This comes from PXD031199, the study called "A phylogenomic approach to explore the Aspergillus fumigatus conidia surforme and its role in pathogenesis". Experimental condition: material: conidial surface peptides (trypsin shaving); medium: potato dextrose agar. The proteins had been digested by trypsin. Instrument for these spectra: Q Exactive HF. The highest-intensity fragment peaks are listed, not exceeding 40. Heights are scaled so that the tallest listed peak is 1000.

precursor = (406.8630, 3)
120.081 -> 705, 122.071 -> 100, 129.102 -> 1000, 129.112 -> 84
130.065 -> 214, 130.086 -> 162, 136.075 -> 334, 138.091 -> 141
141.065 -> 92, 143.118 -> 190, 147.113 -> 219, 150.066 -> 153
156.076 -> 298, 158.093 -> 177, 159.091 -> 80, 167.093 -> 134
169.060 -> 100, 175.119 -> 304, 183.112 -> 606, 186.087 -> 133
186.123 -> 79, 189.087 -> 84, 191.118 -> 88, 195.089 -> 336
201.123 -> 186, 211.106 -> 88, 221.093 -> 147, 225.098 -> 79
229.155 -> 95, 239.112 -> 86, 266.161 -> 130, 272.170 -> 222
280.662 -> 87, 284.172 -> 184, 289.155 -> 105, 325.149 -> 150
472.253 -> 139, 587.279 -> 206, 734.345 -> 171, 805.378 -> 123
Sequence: EVNAAFDSTHK - very high, 99%
Mass error: -0.4 ppm
Matched intensity: 43%
Backbone bonds with an ion: 6 of 10
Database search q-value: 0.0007
Residues whose order the peaks leave open: E1-A4, S8-T9
Interpreted peaks: 129.102 y1-H2O, 120.081 imm(F), 147.113 y1, 587.279 y5, 201.123 a2, 284.172 y2, 734.345 y6, 130.086 y1-NH3, 325.149 b3-H2O, 472.253 y4, 266.161 y2-H2O, 805.378 y7, 211.106 b2-H2O